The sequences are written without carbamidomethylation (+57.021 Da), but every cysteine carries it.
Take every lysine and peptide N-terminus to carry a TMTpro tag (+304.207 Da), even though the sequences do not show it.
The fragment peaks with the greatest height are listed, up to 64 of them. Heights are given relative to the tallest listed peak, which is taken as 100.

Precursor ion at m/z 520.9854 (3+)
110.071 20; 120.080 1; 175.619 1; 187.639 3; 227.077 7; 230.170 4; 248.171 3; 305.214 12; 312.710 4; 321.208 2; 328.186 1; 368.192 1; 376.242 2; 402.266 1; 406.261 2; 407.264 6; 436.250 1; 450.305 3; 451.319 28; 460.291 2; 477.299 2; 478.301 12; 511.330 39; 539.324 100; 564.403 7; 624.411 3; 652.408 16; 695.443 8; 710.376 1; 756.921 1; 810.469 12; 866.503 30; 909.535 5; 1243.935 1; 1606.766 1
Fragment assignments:
y1 +K: 451.319
y2 +I: 564.403
y3 +M: 695.443
y4 +D: 810.469
y5 +V: 909.535
b1 +P: 402.266
b2 +H: 539.324
b3 +I: 652.408
b4^2+ +V: 376.242
b5 +D: 866.503
a2: 511.330
a3: 624.411
int IVD: 328.186
imm. H: 110.071
cleaved tag: 305.214
Peptide: PHIVDMIK 0.99
Modified residues: only the fixed ones
Elemental formula: C59[13C]14H123N13[15N]4O17S
Intensity explained: 83%
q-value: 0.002
Precursor neutral mass: 1559.934 Da
Order taken from the database: none

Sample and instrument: Digested with trypsin. Spectrometer: Orbitrap Exploris 480. Multiply charged fragments may be listed at their singly charged m/z, since the data were charge-deconvoluted.